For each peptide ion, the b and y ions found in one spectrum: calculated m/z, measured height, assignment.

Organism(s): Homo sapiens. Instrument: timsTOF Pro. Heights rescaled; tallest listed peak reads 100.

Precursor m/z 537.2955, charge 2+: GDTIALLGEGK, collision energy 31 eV
- 333.177	39 (y(3))
- 390.198	58 (y(4))
- 458.225	78 (b(5))
- 503.282	77 (y(5))
- 616.366	52 (y(6))
- 687.404	100 (y(7))
- 800.488	61 (y(8))
- 901.535	28 (y(9))

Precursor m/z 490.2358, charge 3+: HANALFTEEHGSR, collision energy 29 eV
- 209.103	48 (b(2))
- 228.619	69 (y(4)++)
- 319.172	26 (y(3))
- 323.146	54 (b(3))
- 394.183	76 (b(4))
- 456.231	52 (y(4))
- 507.267	33 (b(5))
- 538.262	41 (y(9)++)
- 585.274	19 (y(5))
- 654.336	34 (b(6))
- 714.317	24 (y(6))
- 815.364	100 (y(7))
- 884.426	9 (b(8))
- 962.433	29 (y(8))
- 1075.517	13 (y(9))

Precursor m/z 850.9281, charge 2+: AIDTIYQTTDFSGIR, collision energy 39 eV
- 300.155	44 (b(3))
- 345.224	36 (y(3))
- 401.203	93 (b(4))
- 432.257	83 (y(4))
- 514.287	74 (b(5))
- 579.325	44 (y(5))
- 677.350	20 (b(6))
- 694.352	32 (y(6))
- 795.400	35 (y(7))
- 805.409	50 (b(7))
- 896.447	68 (y(8))
- 906.457	32 (b(8))
- 1007.504	33 (b(9))
- 1024.506	56 (y(9))
- 1187.569	100 (y(10))
- 1269.600	19 (b(11))
- 1300.653	24 (y(11))
- 1401.701	24 (y(12))
- 1516.728	22 (y(13))

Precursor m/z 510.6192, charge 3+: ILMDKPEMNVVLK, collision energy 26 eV
- 227.175	42 (b(2))
- 260.197	48 (y(2))
- 359.265	35 (y(3))
- 529.307	93 (y(9)++)
- 586.821	94 (y(10)++)
- 652.341	45 (y(11)++)
- 703.417	39 (y(6))
- 708.883	100 (y(12)++)
- 832.460	35 (y(7))
- 929.512	81 (y(8))
- 958.474	63 (b(8))
- 1057.607	19 (y(9))
- 1172.634	55 (y(10))

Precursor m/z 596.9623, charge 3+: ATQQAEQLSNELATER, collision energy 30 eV
- 301.151	15 (b(3))
- 304.162	27 (y(2))
- 405.209	17 (y(3))
- 429.209	40 (b(4))
- 460.228	22 (y(8)++)
- 476.246	100 (y(4))
- 500.246	24 (b(5))
- 516.770	31 (y(9)++)
- 589.330	65 (y(5))
- 629.289	25 (b(6))
- 718.373	71 (y(6))
- 757.348	23 (b(7))
- 832.416	99 (y(7))
- 870.432	21 (b(8))
- 919.448	98 (y(8))
- 957.464	16 (b(9))
- 1032.532	55 (y(9))
- 1160.591	26 (y(10))
- 1200.549	16 (b(11))

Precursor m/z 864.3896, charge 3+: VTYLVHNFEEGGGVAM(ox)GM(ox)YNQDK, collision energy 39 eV
- 390.198	61 (y(3))
- 477.271	36 (b(4))
- 504.241	49 (y(4))
- 545.221	100 (y(9)++)
- 667.305	74 (y(5))
- 673.822	65 (b(12)++)
- 680.287	53 (y(13)++)
- 702.333	94 (b(13)++)
- 713.398	57 (b(6))
- 751.867	46 (b(14)++)
- 814.340	56 (y(6))
- 827.441	62 (b(7))
- 871.361	48 (y(7))
- 974.509	33 (b(8))
- 1018.397	48 (y(8))
- 1044.464	7 (b(19)++)
- 1089.434	73 (y(9))
- 1101.485	47 (b(20)++)
- 1103.552	17 (b(9))
- 1196.023	54 (y(21)++)
- 1232.595	28 (b(10))
- 1302.545	79 (y(12))
- 1359.567	55 (y(13))
- 1403.659	7 (b(13))
- 1502.727	94 (b(14))

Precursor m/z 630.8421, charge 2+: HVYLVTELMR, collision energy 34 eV
- 237.135	23 (b(2))
- 400.198	25 (b(3))
- 419.243	16 (y(3))
- 513.282	20 (b(4))
- 548.286	14 (y(4))
- 612.350	23 (b(5))
- 649.334	37 (y(5))
- 748.402	27 (y(6))
- 842.441	2 (b(7))
- 861.486	51 (y(7))
- 955.525	15 (b(8))
- 1024.550	100 (y(8))
- 1123.618	73 (y(9))

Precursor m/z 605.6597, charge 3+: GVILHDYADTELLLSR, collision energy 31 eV
- 488.319	59 (y(4))
- 601.403	100 (y(5))
- 635.351	61 (b(6))
- 730.446	65 (y(6))
- 798.414	89 (b(7))
- 869.452	74 (b(8))
- 946.520	67 (y(8))
- 984.479	77 (b(9))
- 1017.557	30 (y(9))
- 1214.569	53 (b(11))

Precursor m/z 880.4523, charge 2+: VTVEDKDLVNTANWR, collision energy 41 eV
- 300.192	76 (b(3))
- 429.234	69 (b(4))
- 475.241	100 (y(3))
- 544.261	96 (b(5))
- 546.278	55 (y(4))
- 647.326	63 (y(5))
- 672.356	77 (b(6))
- 761.369	58 (y(6))
- 787.383	53 (b(7))
- 860.437	87 (y(7))
- 900.467	98 (b(8))
- 973.521	22 (y(8))
- 999.536	36 (b(9))
- 1088.548	58 (y(9))
- 1216.643	49 (y(10))

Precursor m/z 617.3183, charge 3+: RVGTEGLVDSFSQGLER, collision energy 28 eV
- 304.162	100 (y(2))
- 414.246	68 (b(4))
- 474.267	67 (y(4))
- 543.289	43 (b(5))
- 600.310	88 (b(6))
- 602.326	91 (y(5))
- 624.815	100 (b(12)++)
- 689.358	93 (y(6))
- 713.394	99 (b(7))
- 812.462	63 (b(8))
- 836.426	47 (y(7))
- 923.458	94 (y(8))
- 927.489	68 (b(9))
- 1014.521	65 (b(10))
- 1038.485	45 (y(9))
- 1161.590	72 (b(11))

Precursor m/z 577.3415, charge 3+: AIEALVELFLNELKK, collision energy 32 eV
- 275.208	72 (y(2))
- 314.171	60 (b(3))
- 502.811	80 (y(8)++)
- 616.866	27 (y(10)++)
- 726.403	100 (b(7))
- 744.461	36 (y(6))
- 891.530	56 (y(7))
- 1004.614	54 (y(8))
- 1133.656	28 (y(9))

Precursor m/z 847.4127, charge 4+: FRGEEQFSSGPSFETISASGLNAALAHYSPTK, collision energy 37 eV
- 304.177	45 (b(2))
- 345.213	45 (y(3))
- 374.175	78 (b(6)++)
- 432.245	55 (y(4))
- 447.709	62 (b(7)++)
- 490.241	54 (b(4))
- 491.225	62 (b(8)++)
- 494.267	45 (y(9)++)
- 529.785	48 (y(10)++)
- 563.252	77 (b(10)++)
- 586.807	55 (y(11)++)
- 595.309	43 (y(5))
- 619.283	60 (b(5))
- 643.349	50 (y(12)++)
- 655.294	49 (b(12)++)
- 671.859	49 (y(13)++)
- 715.375	38 (y(14)++)
- 728.828	64 (b(13)++)
- 732.367	33 (y(6))
- 747.342	75 (b(6))
- 750.894	97 (y(15)++)
- 793.350	93 (b(14)++)
- 794.410	98 (y(16)++)
- 803.405	22 (y(7))
- 843.873	55 (b(15)++)
- 850.952	44 (y(17)++)
- 894.410	85 (b(7))
- 901.476	54 (y(18)++)
- 916.489	50 (y(8))
- 965.997	30 (y(19)++)
- 981.442	100 (b(8))
- 987.526	86 (y(9))
- 1039.531	38 (y(20)++)
- 1051.477	5 (b(20)++)
- 1058.563	37 (y(10))
- 1068.474	72 (b(9))
- 1083.047	34 (y(21)++)
- 1125.496	70 (b(10))
- 1131.574	77 (y(22)++)
- 1160.084	42 (y(23)++)
- 1165.040	11 (b(22)++)
- 1172.606	43 (y(11))
- 1203.600	33 (y(24)++)
- 1247.116	42 (y(25)++)
- 1285.690	21 (y(12))
- 1309.581	15 (b(12))
- 1342.711	23 (y(13))
- 1429.743	57 (y(14))
- 1456.649	19 (b(13))
- 1500.781	39 (y(15))
- 1585.692	6 (b(14))
- 1587.812	41 (y(16))

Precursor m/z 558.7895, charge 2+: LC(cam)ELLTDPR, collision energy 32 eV
- 272.172	98 (y(2))
- 274.122	49 (b(2))
- 403.165	100 (b(3))
- 488.246	44 (y(4))
- 516.249	28 (b(4))
- 601.330	73 (y(5))
- 629.333	20 (b(5))
- 714.414	25 (y(6))
- 730.380	41 (b(6))
- 843.457	79 (y(7))
- 845.407	39 (b(7))
- 1003.488	21 (y(8))